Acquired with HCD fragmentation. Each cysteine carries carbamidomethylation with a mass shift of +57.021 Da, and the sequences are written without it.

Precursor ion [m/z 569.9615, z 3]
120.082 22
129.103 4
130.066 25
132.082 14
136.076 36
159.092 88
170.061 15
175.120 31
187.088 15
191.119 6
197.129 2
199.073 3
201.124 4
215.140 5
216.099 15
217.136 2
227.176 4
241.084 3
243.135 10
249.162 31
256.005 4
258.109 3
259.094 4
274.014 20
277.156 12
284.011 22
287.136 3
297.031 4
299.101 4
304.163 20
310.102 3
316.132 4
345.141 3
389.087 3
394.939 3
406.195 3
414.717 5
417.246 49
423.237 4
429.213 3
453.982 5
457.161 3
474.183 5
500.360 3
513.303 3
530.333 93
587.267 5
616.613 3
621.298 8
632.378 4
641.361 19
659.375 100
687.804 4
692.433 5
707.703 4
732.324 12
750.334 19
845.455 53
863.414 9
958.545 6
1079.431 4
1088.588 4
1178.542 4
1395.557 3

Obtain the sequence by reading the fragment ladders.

The precursor appears at m/z 569.9615 with charge 3+; its neutral mass is 1706.863 Da.

The y series is read from the C-terminus and starts from water plus a proton (19.018):
y1 175.120: +156.102 = R
y2 304.163: +129.043 = E
y3 417.246: +113.083 = L/I
y4 530.333: +113.087 = L/I
y5 659.375: +129.042 = E
y6 845.455: +186.080 = W
y7 958.545: +113.090 = L/I
Spacing between the final y ion and MH+: 749.32 = a stretch that the mass alone does not identify

Stepping through the b ions from the N-terminus, beginning from a proton (1.007):
b2 277.156: +276.149 = perhaps L/I + Y (order unknown)
b 621.298: +344.142 = a stretch that the mass alone does not identify
b 750.334: +129.036 = E
b 863.414: +113.080 = L/I
b 1178.542: +315.128 = perhaps E + W (order unknown)

These singly charged ions give only part of the sequence: <gap 276.149><gap 344.142>ELWELLER. I and L are not distinguished.

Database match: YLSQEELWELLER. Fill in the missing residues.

YL weighs 276.147, for the gap of 276.149.
SQE weighs 344.133, for the gap of 344.142.
The whole peptide comes to 1706.852 Da, against 1706.863 measured.

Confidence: high
Peak annotations:
- 136.076: immonium Y
- 159.092: immonium W
- 175.120: y1
- 201.124: int(LS)
- 215.140: int(EL-CO)
- 216.099: int(SQ)
- 227.176: int(LL)
- 241.084: int(EE-H2O)
- 243.135: int(EL)
- 249.162: a2
- 258.109: int(QE)
- 259.094: int(EE)
- 277.156: b2
- 287.136: y2-NH3
- 304.163: y2
- 316.132: int(WE)
- 345.141: int(SQE)
- 414.717: y6-NH3^2
- 417.246: y3
- 423.237: y6^2
- 429.213: int(ELW)
- 474.183: int(SQEE)
- 513.303: y4-NH3
- 530.333: y4
- 621.298: b5
- 641.361: y5-H2O
- 659.375: y5
- 732.324: b6-H2O
- 750.334: b6
- 845.455: y6
- 863.414: b7
- 958.545: y7
- 1178.542: b9